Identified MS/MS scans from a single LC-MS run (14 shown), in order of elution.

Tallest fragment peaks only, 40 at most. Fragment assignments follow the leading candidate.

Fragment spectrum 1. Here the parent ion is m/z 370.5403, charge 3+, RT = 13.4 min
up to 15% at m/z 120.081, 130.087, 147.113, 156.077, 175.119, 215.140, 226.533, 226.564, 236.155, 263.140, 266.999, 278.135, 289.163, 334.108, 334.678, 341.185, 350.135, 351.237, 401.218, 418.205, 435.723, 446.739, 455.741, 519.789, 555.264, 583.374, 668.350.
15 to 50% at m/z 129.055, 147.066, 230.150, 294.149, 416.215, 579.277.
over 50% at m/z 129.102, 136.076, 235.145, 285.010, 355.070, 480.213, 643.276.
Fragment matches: y1 +R 175.119 | y2 +N 289.163 | y3 +E 418.205 | y4 +H 555.264 | y4++ 278.135 | y5 +L 668.350 | y5++ 334.678 | y7++ +EI 455.741 | y8++ +K 519.789 | y7-H2O++ 446.739
Call: AKEILHENR
Confidence in the match: high

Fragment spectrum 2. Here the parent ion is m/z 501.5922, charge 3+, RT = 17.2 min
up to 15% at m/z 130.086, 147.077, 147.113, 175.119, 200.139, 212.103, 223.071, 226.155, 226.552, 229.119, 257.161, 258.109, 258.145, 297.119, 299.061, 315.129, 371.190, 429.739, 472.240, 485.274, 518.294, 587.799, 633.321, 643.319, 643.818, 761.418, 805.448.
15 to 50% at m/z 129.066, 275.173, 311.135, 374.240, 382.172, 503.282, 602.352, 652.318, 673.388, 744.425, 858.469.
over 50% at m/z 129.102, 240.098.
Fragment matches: y1 +R 175.119 | y4 +TIE 518.294 | y5 +D 633.321 | y6 +K 761.418 | y7 +P 858.469 | y7++ 429.739 | y10++ +ANM 587.799 | y11++ +E 652.318 | b2 +AK 200.139 | y11-H2O++ 643.319 | y11-H2O++ M+1 643.818
Call: AKEANMPKDTIER
Confidence in the match: very high
Another precursor seems to contribute: EQAAVEVQK/2 at m/z 501.27, with y1 147.113 | b2 258.109 | y2 275.173 | y3 374.240 | y4 503.282 | y5 602.352 | y6 673.388 | y7 744.425

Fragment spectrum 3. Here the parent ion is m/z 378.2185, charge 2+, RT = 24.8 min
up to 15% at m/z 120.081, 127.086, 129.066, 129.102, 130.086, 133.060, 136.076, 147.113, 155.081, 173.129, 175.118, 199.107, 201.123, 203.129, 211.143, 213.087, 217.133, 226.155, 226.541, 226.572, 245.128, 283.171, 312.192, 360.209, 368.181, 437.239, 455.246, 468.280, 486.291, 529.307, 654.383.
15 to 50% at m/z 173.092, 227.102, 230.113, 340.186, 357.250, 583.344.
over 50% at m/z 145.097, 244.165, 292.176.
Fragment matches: y1 +K 147.113 | y2 +P 244.165 | y3 +L 357.250 | y4 +E 486.291 | y5 +P 583.344 | y5++ 292.176 | y6 +A 654.383 | b2 +TA 173.092 | y1-H2O 129.102 | y1-NH3 130.086 | y2-H2O 226.155 | y4-H2O 468.280 | y5-H2O++ 283.171 | b2-H2O 155.081 | a2 145.097 | internal-PE-CO 199.107 | internal-LP 211.143 | internal-PE 227.102 | internal-PEL 340.186 | internal-PELP 437.239
Call: TAPELPK
Confidence in the match: very high

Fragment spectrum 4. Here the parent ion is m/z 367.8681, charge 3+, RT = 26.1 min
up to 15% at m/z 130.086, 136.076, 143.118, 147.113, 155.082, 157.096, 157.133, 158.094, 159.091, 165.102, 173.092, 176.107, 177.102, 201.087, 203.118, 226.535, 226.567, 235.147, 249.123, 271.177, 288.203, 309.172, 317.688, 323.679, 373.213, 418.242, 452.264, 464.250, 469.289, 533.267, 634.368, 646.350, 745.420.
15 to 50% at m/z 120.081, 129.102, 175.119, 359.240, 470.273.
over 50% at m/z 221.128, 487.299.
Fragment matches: y1 +R 175.119 | y3 +KD 418.242 | y4 +D 533.267 | y5 +I 646.350 | y5++ 323.679 | y6 +V 745.420 | y6++ 373.213 | b2 +GV 157.096 | y1-NH3 158.094 | a2 129.102
Call: GVEAVIDKDR
Confidence in the match: very high

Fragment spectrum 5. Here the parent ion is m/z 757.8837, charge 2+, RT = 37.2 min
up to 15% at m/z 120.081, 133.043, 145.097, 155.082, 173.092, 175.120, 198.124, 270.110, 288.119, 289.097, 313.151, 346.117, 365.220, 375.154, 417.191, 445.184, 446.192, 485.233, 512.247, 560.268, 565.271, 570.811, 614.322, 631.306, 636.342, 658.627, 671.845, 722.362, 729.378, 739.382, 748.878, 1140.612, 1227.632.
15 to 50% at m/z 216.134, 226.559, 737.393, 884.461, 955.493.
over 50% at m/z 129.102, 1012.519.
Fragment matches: y1 +R 175.120 | y5 636.342 | y6 +T 737.393 | y7 +F 884.461 | y8 +A 955.493 | y9 +G 1012.519 | y10 +K 1140.612 | y10++ 570.811 | y11 +S 1227.632 | y11++ 614.322 | y12++ +D 671.845 | y13++ +T 722.362 | b2 +AT 173.092 | b3 +D 288.119 | b4 +S 375.154 | b6 +KG 560.268 | b7 +A 631.306 | b2-H2O 155.082 | b3-H2O 270.110 | b5-H2O 485.233 | a2 145.097 | parent-H2O++ 748.878 | internal-SK-H2O 198.124 | internal-SK 216.134 | immonium F 120.081
Call: ATDSKGAFTYGQLR
Confidence in the match: very high

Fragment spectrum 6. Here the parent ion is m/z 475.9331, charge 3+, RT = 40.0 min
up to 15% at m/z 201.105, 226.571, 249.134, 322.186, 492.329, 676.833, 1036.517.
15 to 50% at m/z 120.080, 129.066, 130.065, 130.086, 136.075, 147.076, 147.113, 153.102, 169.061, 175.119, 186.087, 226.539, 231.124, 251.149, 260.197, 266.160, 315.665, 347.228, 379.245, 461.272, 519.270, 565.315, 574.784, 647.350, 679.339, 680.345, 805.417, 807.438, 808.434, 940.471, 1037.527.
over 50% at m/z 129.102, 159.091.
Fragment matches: y1 +K 147.113 | y2 +L 260.197 | y3 +S 347.228 | y4 +N 461.272 | y5 +W 647.350 | y7 +GT 805.417 | b2 +KH 266.160 | b3 +L 379.245 | b4 +L 492.329 | y1-H2O 129.102 | y1-NH3 130.086 | y5-NH3++ 315.665 | b2-NH3 249.134 | immonium W 159.091
Call: KHLLEGTWNSLK
Confidence in the match: very high

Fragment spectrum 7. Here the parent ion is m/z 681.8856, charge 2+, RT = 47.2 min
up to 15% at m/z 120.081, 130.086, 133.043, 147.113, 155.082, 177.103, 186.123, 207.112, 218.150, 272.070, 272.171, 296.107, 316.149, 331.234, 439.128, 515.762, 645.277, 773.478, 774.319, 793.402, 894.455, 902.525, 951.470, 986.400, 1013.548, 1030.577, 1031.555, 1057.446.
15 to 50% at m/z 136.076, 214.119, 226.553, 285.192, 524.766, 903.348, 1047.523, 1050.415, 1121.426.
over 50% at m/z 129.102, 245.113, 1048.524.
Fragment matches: y1 +K 147.113 | y2 +A 218.150 | y3 +L 331.234 | y7 773.478 | y8 +E 902.525 | y9 +Q 1030.577 | y1-H2O 129.102 | y1-NH3 130.086 | y9-NH3 1013.548 | a2 177.103 | immonium F 120.081
Call: GFKQETVEILAK
Confidence in the match: high

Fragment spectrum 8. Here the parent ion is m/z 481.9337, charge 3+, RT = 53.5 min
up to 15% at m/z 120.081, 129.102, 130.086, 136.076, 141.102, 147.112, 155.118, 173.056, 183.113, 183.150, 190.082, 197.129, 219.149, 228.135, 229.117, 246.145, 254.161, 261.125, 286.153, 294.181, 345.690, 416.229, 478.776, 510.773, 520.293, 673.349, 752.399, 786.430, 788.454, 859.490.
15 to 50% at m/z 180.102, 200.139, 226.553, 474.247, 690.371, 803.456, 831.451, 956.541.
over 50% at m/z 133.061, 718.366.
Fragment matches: y1 +K 147.112 | y7 788.454 | y8 +A 859.490 | y9 +P 956.541 | y9++ 478.776 | b2 +NL 228.135 | y1-H2O 129.102 | y1-NH3 130.086 | a2 200.139
Call: NLLM[Oxidation]PADELKGVK
Confidence in the match: high

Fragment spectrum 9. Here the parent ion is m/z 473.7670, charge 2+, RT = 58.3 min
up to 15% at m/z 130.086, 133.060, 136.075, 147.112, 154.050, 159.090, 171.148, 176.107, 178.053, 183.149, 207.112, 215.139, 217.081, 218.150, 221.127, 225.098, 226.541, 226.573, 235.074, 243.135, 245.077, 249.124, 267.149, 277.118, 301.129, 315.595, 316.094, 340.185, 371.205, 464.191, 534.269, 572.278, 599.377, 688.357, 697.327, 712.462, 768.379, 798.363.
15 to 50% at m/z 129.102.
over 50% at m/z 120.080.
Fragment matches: y1 +K 147.112 | y5 599.377 | y6 +L 712.462 | b2 +SM[Oxidation] 235.074 | y1-H2O 129.102 | y1-NH3 130.086
Call: SM[Oxidation]LPELLK
Confidence in the match: high

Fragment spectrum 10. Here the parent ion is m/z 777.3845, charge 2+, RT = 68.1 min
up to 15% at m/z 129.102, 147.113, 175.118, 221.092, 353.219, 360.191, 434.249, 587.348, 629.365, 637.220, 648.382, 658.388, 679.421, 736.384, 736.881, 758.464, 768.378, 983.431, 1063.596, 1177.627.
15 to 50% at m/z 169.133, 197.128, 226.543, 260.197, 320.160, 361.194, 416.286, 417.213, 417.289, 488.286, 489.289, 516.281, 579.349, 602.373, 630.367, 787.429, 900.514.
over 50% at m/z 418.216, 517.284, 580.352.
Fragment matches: y1 +R 175.118 | y5 587.348 | y6 +A 658.388 | y7 +E 787.429 | y8 +L 900.514 | y9 +Y 1063.596 | y10 +N 1177.627 | b5-NH3 637.220 | parent-H2O++ 768.378
Call: QTM[Oxidation]NYLEAGIELR
Confidence in the match: high

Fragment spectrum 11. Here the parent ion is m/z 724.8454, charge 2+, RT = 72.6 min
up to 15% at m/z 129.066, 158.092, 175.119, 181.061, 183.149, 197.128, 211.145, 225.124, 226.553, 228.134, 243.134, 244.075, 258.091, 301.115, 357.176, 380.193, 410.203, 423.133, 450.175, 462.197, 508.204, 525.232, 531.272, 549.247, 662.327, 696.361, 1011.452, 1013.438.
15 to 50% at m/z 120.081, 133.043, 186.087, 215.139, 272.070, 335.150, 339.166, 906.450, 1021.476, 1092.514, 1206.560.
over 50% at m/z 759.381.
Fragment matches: y1 +R 175.119 | y2 +C[Carbamidomethyl] 335.150 | y3 +D 450.175 | y4 +V 549.247 | y5 +I 662.327 | y6 +P 759.381 | y6++ 380.193 | y7 +F 906.450 | y8 +D 1021.476 | y9 +A 1092.514 | y10 +N 1206.560 | b2 +EL 243.134 | b3 +N 357.176 | y1-NH3 158.092 | b2-H2O 225.124 | b3-H2O 339.166 | b4-H2O 410.203 | b5-H2O 525.232 | a2 215.139 | internal-PI-CO 183.149 | internal-NA 186.087 | internal-PI 211.145 | internal-LN 228.134 | internal-NAD 301.115 | immonium F 120.081 | immonium C(cam) 133.043
Call: ELNADFPIVDC[Carbamidomethyl]R
Confidence in the match: very high

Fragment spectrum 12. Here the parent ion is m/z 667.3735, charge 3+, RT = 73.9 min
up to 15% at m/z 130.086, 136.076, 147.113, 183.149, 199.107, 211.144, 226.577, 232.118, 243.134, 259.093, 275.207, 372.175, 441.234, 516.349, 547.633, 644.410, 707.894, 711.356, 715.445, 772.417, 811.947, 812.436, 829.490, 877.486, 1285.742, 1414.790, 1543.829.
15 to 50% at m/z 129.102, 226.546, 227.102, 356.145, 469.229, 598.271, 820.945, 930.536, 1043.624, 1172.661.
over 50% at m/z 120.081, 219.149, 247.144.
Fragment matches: y1 +K 147.113 | y2 +K 275.207 | y4 +QI 516.349 | y5 +Q 644.410 | y6 +A 715.445 | y7 +N 829.490 | y8 +T 930.536 | y9 +L 1043.624 | y10 +E 1172.661 | y11 +L 1285.742 | y12 +E 1414.790 | y12++ 707.894 | y13 +E 1543.829 | y13++ 772.417 | y14++ +P 820.945 | y14+++ 547.633 | y15++ +I 877.486 | b2 +FV 247.144 | y1-H2O 129.102 | y1-NH3 130.086 | y14-H2O++ 811.947 | y14-NH3++ 812.436 | a2 219.149 | internal-IP-CO 183.149 | internal-PE-CO 199.107 | internal-IP 211.144 | internal-PE 227.102 | internal-EL 243.134 | internal-EE 259.093 | internal-PEE 356.145 | internal-EEL 372.175 | internal-IPEE 469.229 | internal-PEELE 598.271 | internal-PEELEL 711.356 | immonium F 120.081
Call: FVIPEELELTNAQQIKK
Confidence in the match: very high

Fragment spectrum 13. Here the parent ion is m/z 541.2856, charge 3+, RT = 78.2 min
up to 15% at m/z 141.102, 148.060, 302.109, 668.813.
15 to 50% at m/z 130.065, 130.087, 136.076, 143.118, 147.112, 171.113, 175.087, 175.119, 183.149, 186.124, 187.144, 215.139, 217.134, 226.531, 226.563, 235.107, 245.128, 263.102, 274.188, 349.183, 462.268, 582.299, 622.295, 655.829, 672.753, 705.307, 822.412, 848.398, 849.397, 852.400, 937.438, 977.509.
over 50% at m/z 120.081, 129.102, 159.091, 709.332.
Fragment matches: y1 +R 175.119 | y8 977.509 | y9++ +W 582.299 | y10++ +F 655.829 | b2 +IT 215.139 | a2 187.144 | immonium F 120.081 | immonium W 159.091
Call: ITPFWDADKLM[Oxidation]LR
Confidence in the match: high

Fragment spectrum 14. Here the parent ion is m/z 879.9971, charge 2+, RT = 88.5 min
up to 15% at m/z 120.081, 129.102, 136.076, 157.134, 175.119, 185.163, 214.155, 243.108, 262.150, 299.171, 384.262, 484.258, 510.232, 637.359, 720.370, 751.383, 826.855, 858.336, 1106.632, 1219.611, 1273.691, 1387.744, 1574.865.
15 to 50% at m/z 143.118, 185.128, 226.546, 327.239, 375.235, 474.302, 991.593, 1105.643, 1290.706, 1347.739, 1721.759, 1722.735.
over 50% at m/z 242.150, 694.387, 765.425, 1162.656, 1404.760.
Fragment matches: y1 +R 175.119 | y2 +S 262.150 | y3 +L 375.235 | y4 +V 474.302 | y6 +GY 694.387 | y7 +A 765.425 | y9 +LL 991.593 | y10 +N 1105.643 | y11 +G 1162.656 | y12 +Q 1290.706 | y13 +G 1347.739 | y14 +G 1404.760 | y16 +GI 1574.865 | b2 +IA 185.128 | b3 +G 242.150 | y12-NH3 1273.691 | y14-NH3 1387.744 | a2 157.134 | a3 214.155 | internal-GGQ 243.108 | internal-AGIG 299.171 | immonium Y 136.076
Call: IAGIGGQGNLLAGYVLSR
Confidence in the match: very high

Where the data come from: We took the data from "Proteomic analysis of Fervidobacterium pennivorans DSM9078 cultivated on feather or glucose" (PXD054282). The sample was sourced from Fervidobacterium pennivorans DSM 9078. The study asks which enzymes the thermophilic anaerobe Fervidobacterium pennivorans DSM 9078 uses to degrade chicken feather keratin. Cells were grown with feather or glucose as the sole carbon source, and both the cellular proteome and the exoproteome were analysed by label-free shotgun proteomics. Sample conditions: strain: DSM 9078; genome: CP003260. Protease for the digest: trypsin. Measured on Orbitrap Exploris 480.